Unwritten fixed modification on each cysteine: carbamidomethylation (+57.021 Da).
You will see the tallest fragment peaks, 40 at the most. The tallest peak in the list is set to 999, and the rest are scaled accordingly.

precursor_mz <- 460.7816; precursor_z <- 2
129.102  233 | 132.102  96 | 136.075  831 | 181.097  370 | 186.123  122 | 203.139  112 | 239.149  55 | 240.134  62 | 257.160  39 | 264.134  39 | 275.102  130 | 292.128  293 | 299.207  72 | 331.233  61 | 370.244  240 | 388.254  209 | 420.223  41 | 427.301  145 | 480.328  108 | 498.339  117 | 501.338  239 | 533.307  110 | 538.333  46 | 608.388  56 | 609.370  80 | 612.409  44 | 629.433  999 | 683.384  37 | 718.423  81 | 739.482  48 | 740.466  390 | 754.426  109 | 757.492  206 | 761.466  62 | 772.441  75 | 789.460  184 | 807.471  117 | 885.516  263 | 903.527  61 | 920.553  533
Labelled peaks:
- 132.102: y1
- 203.139: y2
- 331.233: y3
- 388.254: y4
- 501.338: y5
- 629.433: y6
- 757.492: y7
- 292.128: b2
- 420.223: b3
- 533.307: b4
- 718.423: b6
- 789.460: b7
- 370.244: y4-H2O
- 612.409: y6-NH3
- 740.466: y7-NH3
- 275.102: b2-NH3
- 772.441: b7-NH3
- 264.134: a2
- 761.466: a7
- 920.553: p
- 186.123: int. GK
- 257.160: int. QK
- 299.207: int. KIG
- 427.301: int. KIGK
- 136.075: imm. Y
Suggested sequence: YQKIGKAL
Est. probability: 99%
Modified residues: none
Calculated monoisotopic mass: 919.5491 Da
Cleavages seen: 7 of 7
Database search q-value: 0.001
Protein: Sorting nexin-9 (SNX9, Q9Y5X1)
Residues whose order the peaks leave open: none

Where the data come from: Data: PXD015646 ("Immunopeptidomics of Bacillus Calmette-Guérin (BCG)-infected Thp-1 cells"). Conditions of this sample: organism: Homo sapiens infected with Mycobacterium bovis BCG; strain: THP-1; material: macrophage-like cells (PMA-differentiated); treatment: infection with BCG-GFP; extract: HLA class I-bound peptides (W6/32 immunoprecipitation); fraction: pooled even HPLC fractions. Prep note: protease digestion skipped. Acquisition instrument: Orbitrap Fusion Lumos.